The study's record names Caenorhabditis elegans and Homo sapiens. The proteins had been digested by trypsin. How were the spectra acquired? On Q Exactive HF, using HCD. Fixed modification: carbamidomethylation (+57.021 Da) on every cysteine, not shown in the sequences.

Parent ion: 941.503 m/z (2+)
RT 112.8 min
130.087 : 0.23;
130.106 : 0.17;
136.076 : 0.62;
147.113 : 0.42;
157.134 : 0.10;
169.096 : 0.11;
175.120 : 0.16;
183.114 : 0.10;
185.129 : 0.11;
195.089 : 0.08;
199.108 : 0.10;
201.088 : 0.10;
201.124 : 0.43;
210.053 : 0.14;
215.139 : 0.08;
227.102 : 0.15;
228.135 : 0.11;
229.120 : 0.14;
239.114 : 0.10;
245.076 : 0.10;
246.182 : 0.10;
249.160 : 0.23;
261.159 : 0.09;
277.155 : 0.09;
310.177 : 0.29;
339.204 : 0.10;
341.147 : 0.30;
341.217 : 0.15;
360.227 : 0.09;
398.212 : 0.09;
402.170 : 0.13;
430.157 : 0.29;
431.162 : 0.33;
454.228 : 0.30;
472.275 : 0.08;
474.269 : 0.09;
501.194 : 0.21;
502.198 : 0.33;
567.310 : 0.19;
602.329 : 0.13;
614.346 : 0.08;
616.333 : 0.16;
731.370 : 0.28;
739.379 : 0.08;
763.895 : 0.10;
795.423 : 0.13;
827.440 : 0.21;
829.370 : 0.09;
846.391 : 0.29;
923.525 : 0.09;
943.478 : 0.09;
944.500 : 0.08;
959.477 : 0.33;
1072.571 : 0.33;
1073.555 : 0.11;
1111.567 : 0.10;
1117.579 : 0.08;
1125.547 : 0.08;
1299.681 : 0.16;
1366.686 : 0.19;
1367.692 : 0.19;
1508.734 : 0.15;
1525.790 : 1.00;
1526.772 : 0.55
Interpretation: DLKPENLLLDEQNNVK
Probability correct: 99%
Not ruled out: n/a
Modified residues: none
Bond coverage: 12 of 15
Protein's organism: Caenorhabditis elegans
Explained peaks:
y13 1525.79
a2 201.12
y1 147.11
y9 1072.57
y8 959.48
PEN internal 341.15
PENL internal 454.23
y7 846.39
y6 731.37
y1-NH3 130.09
y14 2+ 827.44
b10-H2O 2+ 567.31
y11 1299.68
NLL internal 341.22
PE internal 227.10
y13-NH3 1508.73
b2 229.12
y5 602.33
NL internal 228.14
y2 246.18
PE-CO internal 199.11
DE internal 245.08
b3-H2O 339.20
b8 923.53
y4 474.27
y3 360.23
y7-NH3 829.37